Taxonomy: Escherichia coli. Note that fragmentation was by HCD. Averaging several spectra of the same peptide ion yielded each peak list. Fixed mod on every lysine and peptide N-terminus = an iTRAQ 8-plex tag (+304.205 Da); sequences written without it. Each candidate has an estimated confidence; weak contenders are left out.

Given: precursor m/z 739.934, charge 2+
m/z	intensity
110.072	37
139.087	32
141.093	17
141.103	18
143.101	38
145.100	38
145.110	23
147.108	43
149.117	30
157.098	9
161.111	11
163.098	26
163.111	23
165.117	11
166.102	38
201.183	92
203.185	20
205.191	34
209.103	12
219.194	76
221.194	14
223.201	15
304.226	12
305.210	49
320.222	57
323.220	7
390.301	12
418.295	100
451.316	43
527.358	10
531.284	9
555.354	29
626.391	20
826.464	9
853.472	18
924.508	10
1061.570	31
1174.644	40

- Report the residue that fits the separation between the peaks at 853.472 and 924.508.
  gap=71.036; residue=alanine (A); residue mass=71.037

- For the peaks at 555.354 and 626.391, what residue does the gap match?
  Observed difference: 71.037. Matching residue: alanine (A). Residue mass: 71.037.

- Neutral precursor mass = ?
  The neutral mass is 1477.853 Da, from (m/z − 1.00728) × 2.

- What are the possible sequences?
  1. IHAAEMAK: secure, 99%

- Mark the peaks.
  m/z 418.295: b1+
m/z 305.210: intact tag
m/z 451.316: y1+
m/z 110.072: imm H
m/z 1061.570: y7+
m/z 555.354: b2+
m/z 626.391: b3+
m/z 853.472: y5+
m/z 390.301: a1+
m/z 527.358: a2+
m/z 924.508: y6+
m/z 826.464: b5+
m/z 531.284: y7++

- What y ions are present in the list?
  y1, y5, y6 and y7.